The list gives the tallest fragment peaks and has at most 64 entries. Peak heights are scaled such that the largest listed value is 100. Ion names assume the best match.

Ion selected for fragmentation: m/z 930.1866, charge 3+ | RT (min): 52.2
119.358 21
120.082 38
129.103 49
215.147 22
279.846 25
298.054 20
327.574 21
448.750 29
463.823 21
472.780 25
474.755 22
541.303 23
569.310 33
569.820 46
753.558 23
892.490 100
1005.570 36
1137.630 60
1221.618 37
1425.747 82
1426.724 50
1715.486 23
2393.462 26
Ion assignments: 892.490: y8 | 1005.570: y9 +L | 1221.618: y11 +SE | 1425.747: y13 +GF | 448.750: b10++ | 1137.630: b13 +LAG | 569.310: b13++ | 129.103: y1-H2O | 120.082: F immonium
Peptide candidates: {"AALKTAADGPLAGILGFSELPLVSSDFK": "tentative"}

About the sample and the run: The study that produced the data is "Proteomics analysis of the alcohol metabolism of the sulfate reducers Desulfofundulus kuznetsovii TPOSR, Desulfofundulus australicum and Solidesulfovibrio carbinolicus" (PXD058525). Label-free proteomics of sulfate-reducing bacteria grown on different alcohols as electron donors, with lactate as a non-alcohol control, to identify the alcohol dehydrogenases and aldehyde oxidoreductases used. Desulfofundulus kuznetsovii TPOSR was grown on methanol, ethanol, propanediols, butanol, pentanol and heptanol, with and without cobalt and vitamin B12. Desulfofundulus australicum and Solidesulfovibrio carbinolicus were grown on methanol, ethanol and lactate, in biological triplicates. Recorded for this sample: material: cells; genotype: wild type; treatment: electron donor: methanol; dose: 20 mM; medium: sulfate basal medium with cobalt and vitamin B12; time: mid-exponential phase. Proteins were subjected to digestion with trypsin. The peptide ions were fragmented by HCD; the mass spectrometer was Orbitrap Exploris 480.